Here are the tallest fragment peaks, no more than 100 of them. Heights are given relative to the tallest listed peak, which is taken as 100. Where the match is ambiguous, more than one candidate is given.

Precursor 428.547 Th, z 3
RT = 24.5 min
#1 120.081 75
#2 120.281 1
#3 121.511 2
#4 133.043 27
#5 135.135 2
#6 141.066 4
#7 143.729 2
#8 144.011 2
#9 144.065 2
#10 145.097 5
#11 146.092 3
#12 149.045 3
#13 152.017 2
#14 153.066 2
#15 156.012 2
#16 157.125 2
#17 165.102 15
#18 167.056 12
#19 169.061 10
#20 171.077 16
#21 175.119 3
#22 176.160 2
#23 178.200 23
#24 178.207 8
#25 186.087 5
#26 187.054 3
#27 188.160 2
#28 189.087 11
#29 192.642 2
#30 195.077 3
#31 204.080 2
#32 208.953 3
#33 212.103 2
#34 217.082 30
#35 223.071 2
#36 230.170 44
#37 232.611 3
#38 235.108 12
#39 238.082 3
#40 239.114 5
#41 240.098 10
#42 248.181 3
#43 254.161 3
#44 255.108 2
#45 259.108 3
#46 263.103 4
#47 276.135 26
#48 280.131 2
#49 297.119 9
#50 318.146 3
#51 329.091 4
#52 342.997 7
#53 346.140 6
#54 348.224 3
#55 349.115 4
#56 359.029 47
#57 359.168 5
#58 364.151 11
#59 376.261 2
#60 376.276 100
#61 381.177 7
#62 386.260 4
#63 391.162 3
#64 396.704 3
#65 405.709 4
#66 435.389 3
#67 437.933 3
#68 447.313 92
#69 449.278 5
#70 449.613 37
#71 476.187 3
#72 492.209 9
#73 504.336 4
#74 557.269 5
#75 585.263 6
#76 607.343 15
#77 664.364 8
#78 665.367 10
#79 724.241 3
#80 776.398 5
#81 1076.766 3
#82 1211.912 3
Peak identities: y(1) at 376.276 | y(2) at 447.313 | immonium F at 120.081 | cleaved tag at 230.170 | b(2) at 217.082 | immonium C(cam) at 133.043 | int(FQ) at 276.135 | y(3) at 607.343 | int(DF-28) at 235.108 | a(2) at 189.087 | b(3) at 364.151 | b(4) at 492.209 | y(4) at 664.364 | b(3)-18 at 346.140 | int(QG) at 186.087 | int(DF) at 263.103 | int(DFQ) at 391.162
Rank 1: TDFQQGC[Carbamidomethyl]AK[TMT6plex]
Chance of being right: 0.99
Calculated mass: 1282.6179 Da
Share of listed intensity explained: 56%
Backbone bonds with an ion: 7 of 8
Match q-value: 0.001
Species: Mus musculus
Order not fixed by the main ion series: T1-D2

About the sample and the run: Source organism: Mus musculus. Proteins were cut into peptides with trypsin. Recorded with HCD fragmentation (instrument: Orbitrap Fusion Lumos).